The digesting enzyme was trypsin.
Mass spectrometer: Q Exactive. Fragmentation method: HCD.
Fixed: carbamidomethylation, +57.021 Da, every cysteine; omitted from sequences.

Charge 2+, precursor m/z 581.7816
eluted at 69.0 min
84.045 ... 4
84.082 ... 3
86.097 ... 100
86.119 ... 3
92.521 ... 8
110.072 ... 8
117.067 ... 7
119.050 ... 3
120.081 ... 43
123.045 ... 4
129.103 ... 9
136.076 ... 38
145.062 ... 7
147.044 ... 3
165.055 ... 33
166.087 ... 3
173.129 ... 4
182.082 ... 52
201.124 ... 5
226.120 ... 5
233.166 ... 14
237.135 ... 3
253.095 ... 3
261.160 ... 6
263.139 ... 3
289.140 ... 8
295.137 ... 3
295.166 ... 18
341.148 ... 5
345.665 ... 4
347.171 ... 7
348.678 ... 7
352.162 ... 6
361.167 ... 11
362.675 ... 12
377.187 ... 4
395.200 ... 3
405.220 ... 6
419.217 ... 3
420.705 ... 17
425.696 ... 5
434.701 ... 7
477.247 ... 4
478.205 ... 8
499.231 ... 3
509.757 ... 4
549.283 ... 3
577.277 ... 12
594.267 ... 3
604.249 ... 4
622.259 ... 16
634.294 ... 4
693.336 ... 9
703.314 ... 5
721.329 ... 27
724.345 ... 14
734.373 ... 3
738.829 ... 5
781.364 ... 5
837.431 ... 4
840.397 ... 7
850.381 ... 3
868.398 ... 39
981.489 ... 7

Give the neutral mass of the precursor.
M = (m/z − 1.00728) × 2 = 1161.549 Da.

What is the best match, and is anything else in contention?
  SGPQDHVFIY | 0.98

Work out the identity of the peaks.
L/I immonium at 86.10; y1+ at 182.08; F immonium at 120.08; b8+ at 868.40; Y immonium at 136.08; b7+ at 721.33; y2+ at 295.17; b6+ at 622.26; int. FI-CO at 233.17; int. PQDHVF at 724.35; int. PQDHV at 577.28; b7++ at 361.17; a7+ at 693.34; H immonium at 110.07; int. PQDH at 478.21; b9+ at 981.49; b2+ at 145.06; a8+ at 840.40; b8++ at 434.70; a2+ at 117.07; b4-H2O+ at 352.16; int. FI at 261.16; b7-H2O+ at 703.31; int. PQ at 226.12; int. PQD at 341.15; b8-H2O++ at 425.70; y8++ at 509.76; b6-H2O+ at 604.25; Q-NH3 immonium at 84.05; a6+ at 594.27; int. DHVF at 499.23; int. HV at 237.14; b8-H2O+ at 850.38; int. DH at 253.10

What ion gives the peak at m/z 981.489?
That peak, m/z 981.489, is b9+: the first 9 residues (SGPQDHVFI), charge 1+.

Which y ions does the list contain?
y1, y2 and y8.

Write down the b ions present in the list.
b2, b6, b7, b8 and b9.

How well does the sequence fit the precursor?
Calc. m/z 581.7800, error +2.7 ppm.